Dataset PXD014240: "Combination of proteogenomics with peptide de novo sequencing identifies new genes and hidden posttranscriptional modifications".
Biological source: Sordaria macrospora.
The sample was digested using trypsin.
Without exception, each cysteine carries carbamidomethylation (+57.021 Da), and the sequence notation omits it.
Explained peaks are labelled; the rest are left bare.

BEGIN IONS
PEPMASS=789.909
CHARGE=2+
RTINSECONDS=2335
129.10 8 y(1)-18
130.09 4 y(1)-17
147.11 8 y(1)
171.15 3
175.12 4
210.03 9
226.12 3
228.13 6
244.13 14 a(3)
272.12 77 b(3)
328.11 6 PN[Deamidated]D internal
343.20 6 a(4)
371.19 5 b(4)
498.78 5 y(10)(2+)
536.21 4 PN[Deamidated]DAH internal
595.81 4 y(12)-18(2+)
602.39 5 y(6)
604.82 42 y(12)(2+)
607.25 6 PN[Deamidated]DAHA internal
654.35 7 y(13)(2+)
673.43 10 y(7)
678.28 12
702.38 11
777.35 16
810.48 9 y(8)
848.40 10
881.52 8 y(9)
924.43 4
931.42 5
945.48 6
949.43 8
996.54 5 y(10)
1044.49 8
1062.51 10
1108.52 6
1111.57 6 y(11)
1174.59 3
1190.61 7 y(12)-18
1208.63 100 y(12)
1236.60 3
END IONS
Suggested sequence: GDVVPN[Deamidated]DAHAAVATLK [0.99]
Modifications: deamidation on N6
Elemental formula: C68H111N19O24
Explained intensity: 73%
Bonds covered: 9 of 15
Protein's organism: Sordaria macrospora
Measured neutral mass: 1577.803 Da
Order not fixed by the main ion series: G1-V3, A11-L15